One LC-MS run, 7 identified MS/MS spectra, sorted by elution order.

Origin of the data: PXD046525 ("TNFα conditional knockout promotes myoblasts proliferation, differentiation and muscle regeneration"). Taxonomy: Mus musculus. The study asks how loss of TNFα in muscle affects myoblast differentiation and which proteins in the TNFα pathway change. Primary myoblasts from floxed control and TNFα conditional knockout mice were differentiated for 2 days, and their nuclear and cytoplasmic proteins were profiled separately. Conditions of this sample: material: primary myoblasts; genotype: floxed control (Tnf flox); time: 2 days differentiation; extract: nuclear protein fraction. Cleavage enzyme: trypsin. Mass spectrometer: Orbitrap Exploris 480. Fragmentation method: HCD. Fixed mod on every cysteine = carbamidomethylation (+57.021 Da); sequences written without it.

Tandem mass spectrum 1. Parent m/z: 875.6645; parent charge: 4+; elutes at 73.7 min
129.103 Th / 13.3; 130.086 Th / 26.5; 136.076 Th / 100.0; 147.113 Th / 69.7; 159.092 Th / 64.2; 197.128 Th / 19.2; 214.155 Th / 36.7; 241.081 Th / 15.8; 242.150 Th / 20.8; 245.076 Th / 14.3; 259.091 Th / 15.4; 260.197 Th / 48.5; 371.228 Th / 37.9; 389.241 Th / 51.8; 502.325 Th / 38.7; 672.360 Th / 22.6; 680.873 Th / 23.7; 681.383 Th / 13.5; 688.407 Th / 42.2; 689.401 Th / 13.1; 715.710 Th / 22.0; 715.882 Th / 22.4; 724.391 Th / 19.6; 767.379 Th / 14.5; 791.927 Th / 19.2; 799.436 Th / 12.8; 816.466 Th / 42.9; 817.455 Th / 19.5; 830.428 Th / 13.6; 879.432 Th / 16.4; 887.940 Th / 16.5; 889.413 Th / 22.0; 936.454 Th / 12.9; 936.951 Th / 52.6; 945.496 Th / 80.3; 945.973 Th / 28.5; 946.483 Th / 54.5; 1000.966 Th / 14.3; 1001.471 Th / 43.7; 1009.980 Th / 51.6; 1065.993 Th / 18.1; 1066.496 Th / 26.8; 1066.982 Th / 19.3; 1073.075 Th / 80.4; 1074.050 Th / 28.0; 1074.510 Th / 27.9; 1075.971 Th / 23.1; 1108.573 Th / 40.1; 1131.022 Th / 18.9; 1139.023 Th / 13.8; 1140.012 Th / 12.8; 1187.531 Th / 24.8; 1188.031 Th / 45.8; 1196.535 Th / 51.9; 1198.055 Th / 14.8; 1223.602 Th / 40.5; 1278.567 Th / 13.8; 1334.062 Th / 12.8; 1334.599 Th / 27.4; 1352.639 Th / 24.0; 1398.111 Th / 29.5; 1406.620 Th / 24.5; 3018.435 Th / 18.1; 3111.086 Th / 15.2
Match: QLPVAHRPSVFQSPDDDEEEDYEQWLEIK (0.99)
Mods: none | Calculated monoisotopic mass: 3498.6216 Da | Organism: Mus musculus | Observed mass: 3498.629 Da | Residues whose order the peaks leave open: Q1-L2, P3-Q12, P14-D15, D17-E18
Fragment annotation:
y1-H2O 129.103
y1-NH3 130.086
immonium Y 136.076
y1 147.113
immonium W 159.092
internal PV 197.128
a2 214.155
internal EE-H2O 241.081
b2 242.150
internal DE 245.076
internal EE 259.091
y2 260.197
y3-H2O 371.228
y3 389.241
y4 502.325
b12-NH3++ 672.360
b12++ 680.873
y5 688.407
b13-NH3++ 715.882
b13++ 724.391
y6-NH3 799.436
y6 816.466
b15++ 830.428
b16-NH3++ 879.432
b16++ 887.940
b17-H2O++ 936.454
b17-NH3++ 936.951
y7 945.496
b18-H2O++ 1000.966
b18-NH3++ 1001.471
b18++ 1009.980
b19-NH3++ 1065.993
b19-NH3++ 13C 1066.496
b19++ 1074.510
y8 1108.573
b20++ 1139.023
b21-H2O++ 1187.531
b21-NH3++ 1188.031
b21++ 1196.535
y9 1223.602
b23-NH3++ 1334.062
y10 1352.639
b24-NH3++ 1398.111
b24++ 1406.620

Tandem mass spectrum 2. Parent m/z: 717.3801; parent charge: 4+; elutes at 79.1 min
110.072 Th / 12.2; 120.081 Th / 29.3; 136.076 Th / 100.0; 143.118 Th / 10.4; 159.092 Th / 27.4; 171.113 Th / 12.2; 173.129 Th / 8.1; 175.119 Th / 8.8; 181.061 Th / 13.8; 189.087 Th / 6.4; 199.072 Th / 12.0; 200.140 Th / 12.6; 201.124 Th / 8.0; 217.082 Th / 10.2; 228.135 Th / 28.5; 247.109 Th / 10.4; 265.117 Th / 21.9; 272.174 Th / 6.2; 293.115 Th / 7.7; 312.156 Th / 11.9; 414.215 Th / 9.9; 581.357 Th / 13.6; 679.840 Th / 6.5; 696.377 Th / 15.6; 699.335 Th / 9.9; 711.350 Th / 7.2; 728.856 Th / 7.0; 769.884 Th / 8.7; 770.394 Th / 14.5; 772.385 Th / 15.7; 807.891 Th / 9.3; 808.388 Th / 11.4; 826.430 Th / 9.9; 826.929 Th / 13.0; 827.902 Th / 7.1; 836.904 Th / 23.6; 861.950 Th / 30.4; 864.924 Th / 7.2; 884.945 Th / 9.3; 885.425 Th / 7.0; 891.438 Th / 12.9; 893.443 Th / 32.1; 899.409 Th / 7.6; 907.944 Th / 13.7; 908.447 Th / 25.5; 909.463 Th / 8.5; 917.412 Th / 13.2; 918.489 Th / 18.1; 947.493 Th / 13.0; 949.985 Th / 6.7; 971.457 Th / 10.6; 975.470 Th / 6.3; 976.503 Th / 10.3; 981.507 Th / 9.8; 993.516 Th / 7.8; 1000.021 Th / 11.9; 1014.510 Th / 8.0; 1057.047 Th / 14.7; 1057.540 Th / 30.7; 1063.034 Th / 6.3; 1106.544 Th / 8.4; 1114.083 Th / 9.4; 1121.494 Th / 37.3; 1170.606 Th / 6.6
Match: GAVWLNINYLALGALHHYGHVEGPHK (0.90)
Mods: none | Calculated monoisotopic mass: 2865.4827 Da | Organism: Mus musculus | Observed mass: 2865.491 Da | Residues whose order the peaks leave open: G1-V3, N6-I7, G13-K26
Fragment annotation:
immonium H 110.072
immonium Y 136.076
immonium W 159.092
a3 200.140
b3 228.135
b4 414.215
y14++ 769.884
y15++ 826.430
y15++ 13C 826.929
y16++ 861.950
y17++ 918.489
y18++ 1000.021
b9-NH3 1014.510
y19++ 1057.047
y19++ 13C 1057.540
y21++ 1170.606

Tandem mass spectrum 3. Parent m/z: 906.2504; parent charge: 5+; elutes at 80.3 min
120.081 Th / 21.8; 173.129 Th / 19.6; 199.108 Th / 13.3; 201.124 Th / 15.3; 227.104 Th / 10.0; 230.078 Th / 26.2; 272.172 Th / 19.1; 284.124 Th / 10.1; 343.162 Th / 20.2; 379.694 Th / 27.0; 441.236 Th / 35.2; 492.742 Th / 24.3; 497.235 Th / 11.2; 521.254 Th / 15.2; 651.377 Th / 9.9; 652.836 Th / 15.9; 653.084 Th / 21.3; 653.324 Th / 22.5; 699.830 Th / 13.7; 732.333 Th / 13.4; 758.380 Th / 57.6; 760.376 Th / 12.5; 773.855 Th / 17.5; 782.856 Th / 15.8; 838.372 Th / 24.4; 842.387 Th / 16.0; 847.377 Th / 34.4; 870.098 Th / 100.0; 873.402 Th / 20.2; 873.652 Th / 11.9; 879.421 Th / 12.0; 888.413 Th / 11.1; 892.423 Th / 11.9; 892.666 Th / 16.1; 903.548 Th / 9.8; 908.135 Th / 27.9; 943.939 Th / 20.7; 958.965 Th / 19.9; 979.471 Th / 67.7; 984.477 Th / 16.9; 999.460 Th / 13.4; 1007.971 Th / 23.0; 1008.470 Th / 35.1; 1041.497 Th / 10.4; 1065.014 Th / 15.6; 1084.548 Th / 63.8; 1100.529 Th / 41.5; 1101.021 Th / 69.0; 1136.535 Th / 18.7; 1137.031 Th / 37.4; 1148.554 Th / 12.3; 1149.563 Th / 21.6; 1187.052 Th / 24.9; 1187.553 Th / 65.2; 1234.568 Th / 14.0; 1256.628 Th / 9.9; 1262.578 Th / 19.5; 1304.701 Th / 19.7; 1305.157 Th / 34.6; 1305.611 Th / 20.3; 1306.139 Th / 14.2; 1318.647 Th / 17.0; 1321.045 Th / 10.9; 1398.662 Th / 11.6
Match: SLFGEDEKELGEETEIIPTLEPLPPHEVPGHQSVFMNEPR (0.90)
Mods: none | Calculated monoisotopic mass: 4526.1952 Da | Organism: Mus musculus | Observed mass: 4526.216 Da | Residues whose order the peaks leave open: S1-L2, F3-L10, G11-E13, P18-E21, P22-L23, P24-V28, P29-Q32, S33-E38, P39-R40
Fragment annotation:
immonium F 120.081
a2 173.129
b2 201.124
y2 272.172
internal PTLE 441.236
internal PTLEPL 651.377
y17+++ 653.324
y12++ 699.830
b13++ 732.333
b14-H2O++ 773.855
b14++ 782.856
b15-H2O++ 838.372
b15++ 847.377
y23+++ 870.098
y15-H2O++ 873.402
b8-H2O 888.413
y8 979.471
y19++ 1084.548
b10 1148.554
b11-H2O 1187.553
y12 1398.662

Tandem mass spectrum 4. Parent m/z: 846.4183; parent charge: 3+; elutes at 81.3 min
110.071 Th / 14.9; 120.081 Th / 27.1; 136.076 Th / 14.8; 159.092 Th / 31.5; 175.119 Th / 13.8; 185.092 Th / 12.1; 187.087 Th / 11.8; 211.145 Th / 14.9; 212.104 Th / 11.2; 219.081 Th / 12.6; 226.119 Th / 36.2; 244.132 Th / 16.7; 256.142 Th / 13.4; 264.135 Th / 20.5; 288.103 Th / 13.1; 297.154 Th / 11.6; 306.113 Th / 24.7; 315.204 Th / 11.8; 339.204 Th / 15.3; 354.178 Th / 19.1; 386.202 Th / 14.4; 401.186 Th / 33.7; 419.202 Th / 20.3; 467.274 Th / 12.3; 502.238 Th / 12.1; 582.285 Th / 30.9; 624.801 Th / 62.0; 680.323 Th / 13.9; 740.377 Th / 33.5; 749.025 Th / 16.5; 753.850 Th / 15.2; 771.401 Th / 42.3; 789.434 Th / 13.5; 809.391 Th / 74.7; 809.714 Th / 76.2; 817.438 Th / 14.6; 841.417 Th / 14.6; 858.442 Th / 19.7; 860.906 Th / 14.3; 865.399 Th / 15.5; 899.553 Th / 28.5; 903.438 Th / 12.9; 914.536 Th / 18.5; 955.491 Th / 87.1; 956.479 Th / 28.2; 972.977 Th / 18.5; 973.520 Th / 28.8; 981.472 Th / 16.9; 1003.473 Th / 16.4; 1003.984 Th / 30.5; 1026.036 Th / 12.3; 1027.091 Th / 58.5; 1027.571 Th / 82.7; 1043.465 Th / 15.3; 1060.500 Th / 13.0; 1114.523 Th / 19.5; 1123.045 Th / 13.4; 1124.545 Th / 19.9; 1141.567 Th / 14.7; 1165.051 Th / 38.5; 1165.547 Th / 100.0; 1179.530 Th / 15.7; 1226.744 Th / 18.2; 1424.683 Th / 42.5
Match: SMSLIPTSPQAPGEWPSPEELGAR (0.90)
Mods: none | Calculated monoisotopic mass: 2536.2268 Da | Organism: Mus musculus | Observed mass: 2536.233 Da | Residues whose order the peaks leave open: S1-M2, P6-S8, P9-A11, P12-E14, P18-A23
Fragment annotation:
immonium W 159.092
y1 175.119
b2 219.081
internal APG 226.119
b3-H2O 288.103
b3 306.113
internal QAPG 354.178
y7++ 386.202
b4-H2O 401.186
b4 419.202
internal PTSPQA 582.285
y7 771.401
y8-NH3 841.417
y8 858.442
y16++ 860.906
y9 955.491
y19++ 1003.473
y19++ 13C 1003.984
y10-NH3 1124.545
y10 1141.567
y13 1424.683

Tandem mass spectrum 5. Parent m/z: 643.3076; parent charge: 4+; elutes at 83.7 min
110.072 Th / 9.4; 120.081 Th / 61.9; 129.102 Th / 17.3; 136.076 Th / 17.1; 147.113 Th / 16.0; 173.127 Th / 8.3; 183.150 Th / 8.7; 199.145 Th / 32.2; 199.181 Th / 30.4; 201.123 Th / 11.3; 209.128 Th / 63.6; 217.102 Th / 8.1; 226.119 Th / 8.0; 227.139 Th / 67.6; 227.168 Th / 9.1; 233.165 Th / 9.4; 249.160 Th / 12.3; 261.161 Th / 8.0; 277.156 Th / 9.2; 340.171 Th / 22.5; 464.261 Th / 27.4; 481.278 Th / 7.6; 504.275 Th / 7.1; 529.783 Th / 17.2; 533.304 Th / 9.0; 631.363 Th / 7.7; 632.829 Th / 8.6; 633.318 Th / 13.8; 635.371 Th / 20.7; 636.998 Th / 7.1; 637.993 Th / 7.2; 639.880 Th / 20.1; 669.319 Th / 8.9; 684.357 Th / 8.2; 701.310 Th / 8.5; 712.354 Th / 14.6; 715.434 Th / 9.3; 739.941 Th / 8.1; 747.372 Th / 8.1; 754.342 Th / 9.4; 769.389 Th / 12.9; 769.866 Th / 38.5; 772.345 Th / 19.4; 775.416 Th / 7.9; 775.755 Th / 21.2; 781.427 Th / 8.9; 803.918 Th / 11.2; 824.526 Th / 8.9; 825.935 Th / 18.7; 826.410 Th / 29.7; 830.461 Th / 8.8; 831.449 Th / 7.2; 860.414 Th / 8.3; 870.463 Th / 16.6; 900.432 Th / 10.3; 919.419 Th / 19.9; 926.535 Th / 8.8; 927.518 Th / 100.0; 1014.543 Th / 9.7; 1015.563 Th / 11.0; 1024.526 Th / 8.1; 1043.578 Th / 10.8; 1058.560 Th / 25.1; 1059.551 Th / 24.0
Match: FDHAMVAFLDCVQQFKEEVEK (0.90)
Mods: only the fixed ones | Calculated monoisotopic mass: 2569.1981 Da | Organism: Mus musculus | Observed mass: 2569.201 Da | Residues whose order the peaks leave open: F1-V6, C11-K16, E18-E20
Fragment annotation:
immonium H 110.072
immonium F 120.081
y1-H2O 129.102
y1 147.113
y4 504.275
y5 633.318
b6 701.310
y11++ 712.354
b7-H2O 754.342
y12++ 769.866
b7 772.345
y13++ 826.410
b8 919.419

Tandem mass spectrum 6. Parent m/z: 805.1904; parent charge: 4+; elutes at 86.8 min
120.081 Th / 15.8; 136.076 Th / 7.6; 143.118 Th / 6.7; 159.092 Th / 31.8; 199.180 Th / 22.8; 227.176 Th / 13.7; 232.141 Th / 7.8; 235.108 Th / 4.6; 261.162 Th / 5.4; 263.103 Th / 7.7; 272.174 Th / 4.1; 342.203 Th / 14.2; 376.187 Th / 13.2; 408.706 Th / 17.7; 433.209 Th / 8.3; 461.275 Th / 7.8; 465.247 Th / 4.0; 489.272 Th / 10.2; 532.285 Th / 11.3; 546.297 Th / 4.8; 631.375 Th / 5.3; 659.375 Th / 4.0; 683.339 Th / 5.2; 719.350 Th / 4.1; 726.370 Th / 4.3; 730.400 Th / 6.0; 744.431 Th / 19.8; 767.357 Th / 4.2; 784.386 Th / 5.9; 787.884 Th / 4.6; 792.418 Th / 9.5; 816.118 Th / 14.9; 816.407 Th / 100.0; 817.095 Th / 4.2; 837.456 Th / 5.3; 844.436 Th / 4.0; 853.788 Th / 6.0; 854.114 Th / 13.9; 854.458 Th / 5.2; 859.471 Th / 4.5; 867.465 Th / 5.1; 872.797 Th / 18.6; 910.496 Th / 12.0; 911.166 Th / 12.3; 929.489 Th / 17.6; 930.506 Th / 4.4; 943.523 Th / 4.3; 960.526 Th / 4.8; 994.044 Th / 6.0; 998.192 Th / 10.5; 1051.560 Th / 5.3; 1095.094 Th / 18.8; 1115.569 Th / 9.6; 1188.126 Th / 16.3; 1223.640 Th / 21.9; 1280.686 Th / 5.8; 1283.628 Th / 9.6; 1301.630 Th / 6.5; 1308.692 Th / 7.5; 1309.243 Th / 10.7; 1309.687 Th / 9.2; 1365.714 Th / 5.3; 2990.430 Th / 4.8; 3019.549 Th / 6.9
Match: ILDFLGIAWSDTVLHHEDLIGKPGGVSLSK (0.90)
Mods: none | Calculated monoisotopic mass: 3216.7183 Da | Organism: Mus musculus | Observed mass: 3216.732 Da | Residues whose order the peaks leave open: V13-L14, H15-K22, P23-K30
Fragment annotation:
immonium F 120.081
immonium W 159.092
a2 199.180
b2 227.176
b3 342.203
internal LDF 376.187
internal DFLG 433.209
a4 461.275
b4 489.272
b6 659.375
y21+++ 730.400
y8 744.431
y22+++ 792.418
y16++ 837.456
y24+++ 853.788
y25+++ 872.797
y26+++ 910.496
y18++ 943.523
y19++ 994.044
y20++ 1051.560
y21++ 1095.094
y22++ 1188.126
y23++ 1223.640
y25++ 1308.692

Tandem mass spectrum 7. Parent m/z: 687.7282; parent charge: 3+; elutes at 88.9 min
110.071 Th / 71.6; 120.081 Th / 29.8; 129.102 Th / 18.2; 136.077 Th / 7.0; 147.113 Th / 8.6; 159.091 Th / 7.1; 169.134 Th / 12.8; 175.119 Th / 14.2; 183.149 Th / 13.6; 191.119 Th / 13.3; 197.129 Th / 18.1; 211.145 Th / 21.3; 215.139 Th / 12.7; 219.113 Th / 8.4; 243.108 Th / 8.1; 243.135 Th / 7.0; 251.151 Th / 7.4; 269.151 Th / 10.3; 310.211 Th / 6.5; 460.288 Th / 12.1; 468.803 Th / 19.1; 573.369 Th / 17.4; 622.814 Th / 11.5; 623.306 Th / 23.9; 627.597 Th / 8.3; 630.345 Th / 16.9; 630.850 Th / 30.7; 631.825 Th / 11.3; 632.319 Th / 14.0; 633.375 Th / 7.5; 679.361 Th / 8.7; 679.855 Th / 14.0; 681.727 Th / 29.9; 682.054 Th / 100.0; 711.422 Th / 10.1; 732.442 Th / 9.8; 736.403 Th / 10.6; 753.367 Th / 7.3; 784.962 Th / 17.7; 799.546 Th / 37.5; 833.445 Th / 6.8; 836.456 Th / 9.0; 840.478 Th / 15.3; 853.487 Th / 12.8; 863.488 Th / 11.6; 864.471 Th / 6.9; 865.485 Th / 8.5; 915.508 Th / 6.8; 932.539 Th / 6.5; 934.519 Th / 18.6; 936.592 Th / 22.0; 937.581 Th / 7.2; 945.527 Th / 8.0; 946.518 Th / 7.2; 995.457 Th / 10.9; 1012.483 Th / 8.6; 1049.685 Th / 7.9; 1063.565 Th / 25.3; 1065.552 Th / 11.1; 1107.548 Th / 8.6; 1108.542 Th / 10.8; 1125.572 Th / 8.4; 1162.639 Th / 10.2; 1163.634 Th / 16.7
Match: QNLHFTEAALHLLLTLAR (0.99)
Mods: none | Calculated monoisotopic mass: 2060.1531 Da | Organism: Mus musculus | Observed mass: 2060.163 Da | Residues whose order the peaks leave open: Q1-N2, T6-A9, T15-A17
Fragment annotation:
immonium H 110.071
immonium F 120.081
y1 175.119
internal LT-H2O 197.129
internal LT 215.139
b2 243.108
internal LH 251.151
y4 460.288
y8++ 468.803
y5 573.369
b11-H2O++ 622.814
b5-NH3 623.306
b11++ 631.825
b12-H2O++ 679.361
b12-NH3++ 679.855
p-H2O+++ 681.727
p-NH3+++ 682.054
y13++ 711.422
y14++ 784.962
y7 799.546
y15++ 853.487
y8 936.592
b9-NH3 995.457
b9 1012.483
y9 1049.685
b10-H2O 1107.548
b10-NH3 1108.542
b10 1125.572